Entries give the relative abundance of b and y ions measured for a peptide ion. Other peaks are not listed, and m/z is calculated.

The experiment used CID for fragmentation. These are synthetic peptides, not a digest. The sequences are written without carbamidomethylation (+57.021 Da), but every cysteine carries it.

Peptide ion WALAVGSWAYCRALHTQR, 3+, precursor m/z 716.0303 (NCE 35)
(258.124 12) = b2, (271.146 1) = y4^2+,
(303.178 1) = y2, (363.206 1) = y6^2+,
(371.208 9) = b3, (404.225 1) = y3,
(441.257 2) = y7^2+, (442.245 8) = b4,
(521.272 3) = y8^2+, (541.284 15) = y4,
(541.313 15) = b5, (598.335 2) = b6,
(602.804 9) = y9^2+, (638.322 8) = y10^2+,
(654.368 5) = y5, (685.367 2) = b7,
(725.405 1) = y6, (731.362 7) = y11^2+,
(746.861 2) = b13^2+, (774.878 12) = y12^2+,
(803.389 100) = y13^2+, (803.403 100) = b14^2+,
(852.923 72) = y14^2+, (871.446 2) = b8,
(881.506 1) = y7, (888.442 60) = y15^2+,
(922.457 1) = b16^2+, (942.483 2) = b9,
(944.984 95) = y16^2+, (980.502 17) = y17^2+,
(986.486 1) = b17^2+, (1041.537 1) = y8,
(1105.547 1) = b10, (1204.600 1) = y9,
(1265.577 1) = b11, (1275.637 1) = y10,
(1492.715 1) = b13

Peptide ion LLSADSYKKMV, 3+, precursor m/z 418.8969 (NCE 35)
(189.114 1) = y3^2+, (227.175 7) = b2,
(249.127 1) = y2, (253.162 1) = y4^2+,
(314.207 1) = b3, (377.222 1) = y3,
(378.210 3) = y6^2+, (385.245 1) = b4,
(435.723 1) = y7^2+, (471.242 1) = y8^2+,
(500.271 1) = b5, (503.782 1) = b9^2+,
(505.317 1) = y4, (514.758 100) = y9^2+,
(569.302 1) = b10^2+, (571.300 7) = y10^2+,
(587.304 1) = b6, (668.380 1) = y5,
(755.412 1) = y6, (870.439 1) = y7,
(878.462 1) = b8, (1006.557 1) = b9

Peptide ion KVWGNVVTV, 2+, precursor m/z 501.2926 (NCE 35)
(219.134 16) = y2, (228.171 4) = b2,
(236.139 1) = b4^2+, (318.202 5) = y3,
(414.250 6) = b3, (417.271 5) = y4,
(442.753 100) = b8^2+, (471.271 12) = b4,
(531.314 1) = y5, (585.314 3) = b5,
(588.335 2) = y6, (684.383 6) = b6,
(774.414 3) = y7, (783.451 26) = b7,
(873.483 1) = y8, (884.499 36) = b8